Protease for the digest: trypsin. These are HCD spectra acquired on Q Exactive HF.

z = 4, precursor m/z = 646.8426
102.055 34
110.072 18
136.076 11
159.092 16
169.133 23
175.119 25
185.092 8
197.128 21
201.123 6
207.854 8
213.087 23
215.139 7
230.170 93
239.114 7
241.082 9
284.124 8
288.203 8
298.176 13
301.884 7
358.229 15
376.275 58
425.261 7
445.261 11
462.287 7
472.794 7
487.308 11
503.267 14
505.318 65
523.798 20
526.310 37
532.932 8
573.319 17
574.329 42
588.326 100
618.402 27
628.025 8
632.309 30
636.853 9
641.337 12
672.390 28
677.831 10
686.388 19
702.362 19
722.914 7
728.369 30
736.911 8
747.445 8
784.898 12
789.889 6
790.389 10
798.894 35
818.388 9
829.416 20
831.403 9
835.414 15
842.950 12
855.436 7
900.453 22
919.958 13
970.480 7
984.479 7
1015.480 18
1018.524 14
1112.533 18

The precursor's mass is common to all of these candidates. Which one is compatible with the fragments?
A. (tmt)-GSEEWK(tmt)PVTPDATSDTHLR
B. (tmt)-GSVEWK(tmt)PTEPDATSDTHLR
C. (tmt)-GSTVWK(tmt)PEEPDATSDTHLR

The answer is A, (tmt)-GSEEWK(tmt)PVTPDATSDTHLR.

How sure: 99%
Labelled peaks: {"b6++": 588.326, "whole tag": 230.170, "y4": 526.310, "imm. E": 102.055, "y6": 728.369, "b4": 632.309, "y1": 175.119, "y8": 900.453, "y7": 829.416, "b8++": 686.388, "imm. H": 110.072, "y10": 1112.533, "y9": 1015.480, "imm. W": 159.092, "b3": 503.267, "int PVT": 298.176, "b11++": 842.950, "y5": 641.337, "a5": 790.389, "b5": 818.388, "b7++": 636.853, "b9++": 736.911, "y2": 288.203, "int PDA": 284.124, "y3": 425.261}